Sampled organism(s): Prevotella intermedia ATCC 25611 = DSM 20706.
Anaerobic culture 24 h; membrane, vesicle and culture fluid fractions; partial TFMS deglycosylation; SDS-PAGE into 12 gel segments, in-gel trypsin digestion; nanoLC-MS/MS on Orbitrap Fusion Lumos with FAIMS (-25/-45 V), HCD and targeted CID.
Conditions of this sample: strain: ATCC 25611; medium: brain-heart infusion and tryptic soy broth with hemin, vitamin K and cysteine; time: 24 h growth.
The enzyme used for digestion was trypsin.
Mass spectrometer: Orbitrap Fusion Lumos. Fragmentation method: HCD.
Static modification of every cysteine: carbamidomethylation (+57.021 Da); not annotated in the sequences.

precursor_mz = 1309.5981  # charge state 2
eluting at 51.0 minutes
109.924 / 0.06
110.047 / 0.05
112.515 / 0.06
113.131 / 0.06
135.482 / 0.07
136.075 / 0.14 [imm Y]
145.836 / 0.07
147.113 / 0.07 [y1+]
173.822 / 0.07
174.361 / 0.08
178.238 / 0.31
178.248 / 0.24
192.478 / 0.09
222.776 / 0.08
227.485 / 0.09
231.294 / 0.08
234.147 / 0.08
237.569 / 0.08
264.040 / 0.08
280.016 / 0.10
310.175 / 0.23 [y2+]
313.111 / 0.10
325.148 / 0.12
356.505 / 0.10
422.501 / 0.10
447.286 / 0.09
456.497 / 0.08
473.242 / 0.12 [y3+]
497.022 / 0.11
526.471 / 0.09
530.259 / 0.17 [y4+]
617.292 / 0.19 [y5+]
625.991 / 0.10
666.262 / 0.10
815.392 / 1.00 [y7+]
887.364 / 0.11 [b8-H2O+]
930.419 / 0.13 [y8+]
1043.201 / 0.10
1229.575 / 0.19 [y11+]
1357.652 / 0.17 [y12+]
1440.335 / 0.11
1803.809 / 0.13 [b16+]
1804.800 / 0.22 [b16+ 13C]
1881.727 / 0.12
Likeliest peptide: DAYSGFTYDQLKDALDPTSGYYK - 0.90
Calculated mass: 2617.1860 Da
Intensity explained: 48%
Termini: one end was not made by the enzyme